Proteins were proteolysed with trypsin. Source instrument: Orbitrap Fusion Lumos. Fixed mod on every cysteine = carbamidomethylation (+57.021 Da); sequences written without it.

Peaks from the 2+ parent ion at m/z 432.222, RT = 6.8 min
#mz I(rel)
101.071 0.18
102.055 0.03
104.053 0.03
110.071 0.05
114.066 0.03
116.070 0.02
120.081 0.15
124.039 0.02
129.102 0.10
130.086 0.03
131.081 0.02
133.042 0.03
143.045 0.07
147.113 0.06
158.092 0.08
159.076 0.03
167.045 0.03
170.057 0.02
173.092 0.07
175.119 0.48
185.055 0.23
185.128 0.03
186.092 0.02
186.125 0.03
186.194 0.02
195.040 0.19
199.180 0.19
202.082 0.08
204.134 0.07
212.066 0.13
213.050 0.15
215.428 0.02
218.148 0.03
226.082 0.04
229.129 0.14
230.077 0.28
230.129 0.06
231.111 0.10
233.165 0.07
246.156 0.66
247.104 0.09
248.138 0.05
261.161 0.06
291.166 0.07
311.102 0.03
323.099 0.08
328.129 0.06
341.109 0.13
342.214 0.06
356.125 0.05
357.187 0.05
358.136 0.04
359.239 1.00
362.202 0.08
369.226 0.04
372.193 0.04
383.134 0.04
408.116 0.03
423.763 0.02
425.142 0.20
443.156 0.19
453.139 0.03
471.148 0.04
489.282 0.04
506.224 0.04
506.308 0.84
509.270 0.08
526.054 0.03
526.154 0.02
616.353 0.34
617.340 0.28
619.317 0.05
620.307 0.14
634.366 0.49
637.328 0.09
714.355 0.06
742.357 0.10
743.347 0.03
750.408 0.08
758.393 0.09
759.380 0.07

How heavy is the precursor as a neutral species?
The value is 862.429 Da, the product of (m/z − 1.00728) and 2.

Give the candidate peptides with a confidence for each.
DNQFLAR
P(correct): 99%
Other possibilities: none

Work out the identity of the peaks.
175.119 = y1 | 246.156 = y2 | 359.239 = y3 | 506.308 = y4 | 634.366 = y5 | 230.077 = b2 | 358.136 = b3 | 158.092 = y1-NH3 | 229.129 = y2-NH3 | 342.214 = y3-NH3 | 489.282 = y4-NH3 | 617.340 = y5-NH3 | 212.066 = b2-H2O | 213.050 = b2-NH3 | 341.109 = b3-NH3 | 202.082 = a2 | 185.128 = internal-LA | 233.165 = internal-FL-CO | 261.161 = internal-FL | 101.071 = imm. Q | 120.081 = imm. F

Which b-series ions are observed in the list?
b2 and b3.

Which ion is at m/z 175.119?
The signal at m/z 175.119 corresponds to y1, namely the last residue (R), charge 1+.

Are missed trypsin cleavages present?
No missed cleavages.

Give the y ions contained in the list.
y1, y2, y3, y4 and y5.